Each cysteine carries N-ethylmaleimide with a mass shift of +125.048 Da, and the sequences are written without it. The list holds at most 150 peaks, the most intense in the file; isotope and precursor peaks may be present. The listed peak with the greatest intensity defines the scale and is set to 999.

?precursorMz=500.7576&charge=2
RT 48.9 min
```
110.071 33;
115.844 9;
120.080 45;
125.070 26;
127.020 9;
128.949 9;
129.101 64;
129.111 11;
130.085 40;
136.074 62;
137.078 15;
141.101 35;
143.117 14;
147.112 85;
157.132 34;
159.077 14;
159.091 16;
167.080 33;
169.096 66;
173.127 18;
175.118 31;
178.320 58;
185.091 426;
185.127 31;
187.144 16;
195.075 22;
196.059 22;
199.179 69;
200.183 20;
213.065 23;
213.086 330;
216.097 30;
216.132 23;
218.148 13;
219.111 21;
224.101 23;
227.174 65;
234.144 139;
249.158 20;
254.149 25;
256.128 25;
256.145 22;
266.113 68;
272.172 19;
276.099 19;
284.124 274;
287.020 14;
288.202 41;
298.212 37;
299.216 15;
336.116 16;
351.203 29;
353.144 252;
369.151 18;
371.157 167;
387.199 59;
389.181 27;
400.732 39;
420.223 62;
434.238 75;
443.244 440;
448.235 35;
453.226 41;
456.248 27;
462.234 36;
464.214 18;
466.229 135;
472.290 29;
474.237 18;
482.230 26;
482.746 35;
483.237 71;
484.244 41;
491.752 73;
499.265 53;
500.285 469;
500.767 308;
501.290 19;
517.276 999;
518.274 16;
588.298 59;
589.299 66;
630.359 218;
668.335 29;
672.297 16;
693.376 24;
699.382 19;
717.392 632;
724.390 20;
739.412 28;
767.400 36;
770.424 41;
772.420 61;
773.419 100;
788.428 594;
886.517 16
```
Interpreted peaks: 517.28 = y4 | 717.39 = y6 | 788.43 = y7 | 443.24 = y8++ | 185.09 = a2 | 213.09 = b2 | 284.12 = b3 | 353.14 = b4-H2O | 630.36 = y5 | 371.16 = b4 | 234.14 = y2 | 466.23 = b5-H2O | 147.11 = y1 | 434.24 = y8-H2O++ | 491.75 = parent-H2O++ | 266.11 = b3-H2O | 169.10 = internal PA | 129.10 = y1-H2O | 420.22 = y3 | 499.27 = y4-H2O | 770.42 = y7-H2O | 130.09 = y1-NH3 | 141.10 = internal PA-CO | 256.13 = a3 | 216.13 = y2-H2O | 195.08 = b2-H2O | 699.38 = y6-H2O | 159.09 = immonium W | 518.27 = y4 M+1 | 159.08 = internal AS
Possible sequences: {"DPASIPWSK": "99%"}
PTMs: none
Measured neutral mass: 999.501 Da
Order taken from the database: none

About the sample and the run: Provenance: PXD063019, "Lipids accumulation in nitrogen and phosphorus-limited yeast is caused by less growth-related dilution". Organisms in this study: Yarrowia lipolytica and Rhodotorula toruloides. The sample: strain: IFO0880; material: cells; method: label-free data-dependent acquisition, Orbitrap Fusion Lumos. The proteins had been digested by trypsin. The fragmentation method was HCD.